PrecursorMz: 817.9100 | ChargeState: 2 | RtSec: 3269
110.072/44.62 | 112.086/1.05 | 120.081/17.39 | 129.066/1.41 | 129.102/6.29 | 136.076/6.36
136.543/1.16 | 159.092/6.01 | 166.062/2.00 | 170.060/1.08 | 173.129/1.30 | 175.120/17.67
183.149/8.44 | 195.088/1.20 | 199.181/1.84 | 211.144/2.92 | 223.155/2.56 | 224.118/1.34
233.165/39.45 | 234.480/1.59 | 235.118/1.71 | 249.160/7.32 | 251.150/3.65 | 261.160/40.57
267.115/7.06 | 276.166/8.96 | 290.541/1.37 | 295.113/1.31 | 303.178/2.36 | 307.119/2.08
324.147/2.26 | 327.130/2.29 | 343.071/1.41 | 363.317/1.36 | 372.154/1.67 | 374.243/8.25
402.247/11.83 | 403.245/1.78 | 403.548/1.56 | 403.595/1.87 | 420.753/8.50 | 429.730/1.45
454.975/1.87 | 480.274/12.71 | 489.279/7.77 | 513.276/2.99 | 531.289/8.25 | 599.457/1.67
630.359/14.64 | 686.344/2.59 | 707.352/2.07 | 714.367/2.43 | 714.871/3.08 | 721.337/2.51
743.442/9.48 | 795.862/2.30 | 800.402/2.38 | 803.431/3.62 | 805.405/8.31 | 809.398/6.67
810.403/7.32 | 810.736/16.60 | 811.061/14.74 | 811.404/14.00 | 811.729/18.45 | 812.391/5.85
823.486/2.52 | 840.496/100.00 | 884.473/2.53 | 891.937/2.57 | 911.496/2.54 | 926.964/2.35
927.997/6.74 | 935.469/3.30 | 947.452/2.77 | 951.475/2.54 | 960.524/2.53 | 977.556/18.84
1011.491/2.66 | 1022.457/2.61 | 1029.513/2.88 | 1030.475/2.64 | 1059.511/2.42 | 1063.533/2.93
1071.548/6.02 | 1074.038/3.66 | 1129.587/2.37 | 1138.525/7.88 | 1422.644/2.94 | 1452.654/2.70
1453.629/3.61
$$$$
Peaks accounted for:
110.072	immonium H
112.086	immonium R-NH3
175.120	y1
183.149	int PL-CO
211.144	int PL
223.155	int IH-CO
235.118	int HP
251.150	int IH
303.178	y2
402.247	y3
420.753	y7++
480.274	y8-H2O++
489.279	y8++
513.276	y4-H2O
531.289	y4
630.359	y5
743.442	y6
809.398	prec-NH3++
840.496	y7
960.524	y8-NH3
977.556	y8
Proposed sequence: NDNNSIHPLVEVQR - 0.90
Calculated mass: 1633.8172 Da
Mass error: -7.2 ppm
Bond coverage: 8 of 13
Protein match: Diphthine methyltransferase (DPH7, Q9BTV6)
Residues: 72-85
Taxon: Homo sapiens
Neutral mass: 1633.805 Da

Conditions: The sample analysed here came from Homo sapiens. Ions fragmented via HCD.